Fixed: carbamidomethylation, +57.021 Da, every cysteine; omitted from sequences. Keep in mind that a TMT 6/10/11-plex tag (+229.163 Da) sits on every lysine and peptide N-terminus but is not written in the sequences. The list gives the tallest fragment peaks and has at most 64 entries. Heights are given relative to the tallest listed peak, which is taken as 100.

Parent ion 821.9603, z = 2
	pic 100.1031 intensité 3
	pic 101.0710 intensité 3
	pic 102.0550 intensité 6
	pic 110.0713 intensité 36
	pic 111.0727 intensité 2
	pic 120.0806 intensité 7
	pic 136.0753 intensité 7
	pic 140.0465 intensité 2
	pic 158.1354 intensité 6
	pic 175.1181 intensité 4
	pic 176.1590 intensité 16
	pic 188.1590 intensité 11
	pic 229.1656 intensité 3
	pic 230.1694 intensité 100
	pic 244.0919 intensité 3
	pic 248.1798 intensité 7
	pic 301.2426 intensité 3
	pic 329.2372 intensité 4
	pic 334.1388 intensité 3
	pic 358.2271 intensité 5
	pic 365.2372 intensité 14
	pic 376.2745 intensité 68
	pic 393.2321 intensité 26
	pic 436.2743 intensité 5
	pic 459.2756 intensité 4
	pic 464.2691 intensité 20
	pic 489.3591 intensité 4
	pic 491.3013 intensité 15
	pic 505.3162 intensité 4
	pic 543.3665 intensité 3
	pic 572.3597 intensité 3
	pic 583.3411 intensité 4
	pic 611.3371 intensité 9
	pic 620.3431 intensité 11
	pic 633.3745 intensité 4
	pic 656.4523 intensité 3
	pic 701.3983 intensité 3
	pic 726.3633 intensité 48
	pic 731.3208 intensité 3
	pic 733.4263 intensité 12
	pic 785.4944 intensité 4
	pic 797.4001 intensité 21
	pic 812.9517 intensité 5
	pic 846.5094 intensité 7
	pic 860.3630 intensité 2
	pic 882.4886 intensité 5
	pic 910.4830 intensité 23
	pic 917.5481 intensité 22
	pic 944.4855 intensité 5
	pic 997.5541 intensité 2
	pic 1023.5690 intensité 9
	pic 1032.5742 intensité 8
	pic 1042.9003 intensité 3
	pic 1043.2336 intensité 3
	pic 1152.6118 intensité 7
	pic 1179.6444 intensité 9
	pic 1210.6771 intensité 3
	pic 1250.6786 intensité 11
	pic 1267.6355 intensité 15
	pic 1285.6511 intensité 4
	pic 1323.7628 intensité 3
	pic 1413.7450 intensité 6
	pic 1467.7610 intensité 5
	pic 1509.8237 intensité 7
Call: YAFDALLEDK
Estimated confidence: 99%
Modified residues: only the fixed ones
Calculated monoisotopic mass: 1641.9020 Da
Mass error: +2.5 ppm
Share of listed intensity explained: 73%
Cleavages seen: 9 of 9
Order taken from the database: none
Identified fragments:
| m/z | ion |
|---|---|
| 102.0550 | Imm-E |
| 120.0806 | Imm-F |
| 136.0753 | Imm-Y |
| 230.1694 | cleaved tag |
| 334.1388 | internal AFD |
| 365.2372 | a1+ |
| 376.2745 | y1+ |
| 393.2321 | b1+ |
| 436.2743 | a2+ |
| 459.2756 | y6++ |
| 464.2691 | b2+ |
| 491.3013 | y2+ |
| 583.3411 | a3+ |
| 611.3371 | b3+ |
| 620.3431 | y3+ |
| 726.3633 | b4+ |
| 733.4263 | y4+ |
| 797.4001 | b5+ |
| 812.9517 | parent-H2O++ |
| 846.5094 | y5+ |
| 882.4886 | a6+ |
| 910.4830 | b6+ |
| 917.5481 | y6+ |
| 1023.5690 | b7+ |
| 1032.5742 | y7+ |
| 1152.6118 | b8+ |
| 1179.6444 | y8+ |
| 1250.6786 | y9+ |
| 1267.6355 | b9+ |

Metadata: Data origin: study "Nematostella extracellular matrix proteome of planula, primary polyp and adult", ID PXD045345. Sample origin: Nematostella vectensis. Protease: trypsin. Instrument: Q Exactive.